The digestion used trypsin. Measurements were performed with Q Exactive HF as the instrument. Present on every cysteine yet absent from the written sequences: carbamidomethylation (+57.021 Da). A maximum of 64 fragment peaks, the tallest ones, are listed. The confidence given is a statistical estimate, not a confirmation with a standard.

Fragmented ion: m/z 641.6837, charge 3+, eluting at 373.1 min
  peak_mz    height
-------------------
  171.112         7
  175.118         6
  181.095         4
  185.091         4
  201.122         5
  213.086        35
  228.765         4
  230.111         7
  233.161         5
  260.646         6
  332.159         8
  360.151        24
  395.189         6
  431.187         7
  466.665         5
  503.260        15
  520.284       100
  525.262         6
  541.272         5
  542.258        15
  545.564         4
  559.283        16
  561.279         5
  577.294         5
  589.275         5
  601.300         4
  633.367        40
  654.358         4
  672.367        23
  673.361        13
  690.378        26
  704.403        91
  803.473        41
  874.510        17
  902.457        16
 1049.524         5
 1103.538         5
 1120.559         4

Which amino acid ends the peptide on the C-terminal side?
Residue: arginine (R).

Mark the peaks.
[(175.118, "y1"), (520.284, "y4"), (260.646, "y4 2+"), (633.367, "y5"), (704.403, "y6"), (803.473, "y7"), (874.510, "y8"), (230.111, "b2"), (577.294, "b5"), (690.378, "b6"), (902.457, "b8"), (1049.524, "b9"), (1120.559, "b10"), (503.260, "y4-NH3"), (213.086, "b2-NH3"), (559.283, "b5-H2O"), (672.367, "b6-H2O"), (1103.538, "b10-NH3"), (171.112, "int AV"), (201.122, "int IS"), (360.151, "int PDF"), (431.187, "int PDFA")]

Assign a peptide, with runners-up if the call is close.
QTISFIPDFAVAIPTFR
Confidence: high, 99%

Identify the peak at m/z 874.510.
m/z: 874.510 | Ion: y8 | Description: the last 8 residues (AVAIPTFR), charge 1+

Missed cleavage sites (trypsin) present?
No.

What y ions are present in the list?
y1, y4, y5, y6, y7 and y8.

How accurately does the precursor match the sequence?
Using the theoretical m/z of 641.6840, one obtains an error of -0.5 ppm.